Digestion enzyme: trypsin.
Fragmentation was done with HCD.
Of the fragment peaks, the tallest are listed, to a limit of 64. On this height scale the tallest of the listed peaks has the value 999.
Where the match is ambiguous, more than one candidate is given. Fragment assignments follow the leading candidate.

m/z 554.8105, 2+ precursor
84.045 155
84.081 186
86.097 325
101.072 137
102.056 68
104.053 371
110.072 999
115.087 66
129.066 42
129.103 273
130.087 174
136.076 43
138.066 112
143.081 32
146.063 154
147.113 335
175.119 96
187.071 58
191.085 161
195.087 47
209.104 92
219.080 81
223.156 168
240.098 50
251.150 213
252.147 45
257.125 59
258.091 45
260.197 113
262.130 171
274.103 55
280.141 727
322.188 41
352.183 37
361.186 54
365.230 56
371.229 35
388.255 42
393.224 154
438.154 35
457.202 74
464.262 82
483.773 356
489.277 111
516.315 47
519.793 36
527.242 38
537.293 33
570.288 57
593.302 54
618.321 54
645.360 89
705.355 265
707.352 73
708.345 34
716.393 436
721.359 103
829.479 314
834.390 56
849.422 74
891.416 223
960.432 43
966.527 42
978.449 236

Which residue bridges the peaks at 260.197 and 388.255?
The spacing comes out at 128.058. That corresponds to glutamine (Q), residue mass 128.059.

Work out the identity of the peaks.
- H immonium, 110.072
- b3, 280.141
- y6, 716.393
- y8^2, 483.773
- y1, 147.113
- L/I immonium, 86.097
- y7, 829.479
- y1-H2O, 129.103
- int. HL, 251.150
- K-NH3 immonium, 84.081
- y1-NH3, 130.087
- b3-H2O, 262.130
- int. HL-CO, 223.156
- E-H2O immonium, 84.045
- b4, 393.224
- Q immonium, 101.072
- y2, 260.197
- b7, 721.359
- int. AH, 209.104
- y5, 645.360
- b5, 464.262
- b8, 849.422
- int. AEQQ, 457.202
- E immonium, 102.056
- a2, 115.087
- int. QQ, 257.125
- a4, 365.230
- b6, 593.302
- b7^2, 361.186
- y4, 516.315
- a3, 252.147
- y3, 388.255
- int. AHL, 322.188
- b7-H2O^2, 352.183
- y3-NH3, 371.229
- b2, 143.081

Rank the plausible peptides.
1. AAHLAEQQLK (confidence 0.99)
Further peaks fit a co-eluting peptide: MSGESESNLR (2+, m/z 555.25): y1 175.119, b2 219.080, y4 489.277, y5 618.321, y6 705.355, y8 891.416, y9 978.449